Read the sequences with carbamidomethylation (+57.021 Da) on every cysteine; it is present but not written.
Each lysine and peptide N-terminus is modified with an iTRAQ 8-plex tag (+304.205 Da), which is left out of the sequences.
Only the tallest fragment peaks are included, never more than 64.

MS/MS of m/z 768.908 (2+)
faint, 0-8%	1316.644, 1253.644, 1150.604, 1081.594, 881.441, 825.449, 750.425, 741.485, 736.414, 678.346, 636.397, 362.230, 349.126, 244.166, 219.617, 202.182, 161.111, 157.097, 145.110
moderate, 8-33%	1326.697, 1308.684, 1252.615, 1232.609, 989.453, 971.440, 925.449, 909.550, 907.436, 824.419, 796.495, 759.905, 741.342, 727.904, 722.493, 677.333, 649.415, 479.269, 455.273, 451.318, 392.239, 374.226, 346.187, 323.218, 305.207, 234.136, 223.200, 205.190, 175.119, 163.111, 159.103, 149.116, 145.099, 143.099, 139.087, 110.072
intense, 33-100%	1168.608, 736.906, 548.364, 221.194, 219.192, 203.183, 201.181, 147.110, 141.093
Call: SSM[Oxidation]DFTPK
Conf.: very strong
Bond coverage: 6 of 7; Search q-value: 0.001; Observed mass: 1535.801 Da; Residues whose order the peaks leave open: M3-D4
Interpreted peaks:
451.32	y1
548.36	y2
649.42	y3
796.50	y4
392.24	b1
479.27	b2
741.34	b4
989.45	b6
925.45	b6-CH4SO
971.44	b6-H2O
736.91	precursor-CH4SO^2
759.91	precursor-H2O^2

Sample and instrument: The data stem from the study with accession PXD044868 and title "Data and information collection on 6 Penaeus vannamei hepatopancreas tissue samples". organism=Penaeus vannamei. Proteins were cut into peptides with trypsin. For these measurements the instrument was Q Exactive HF.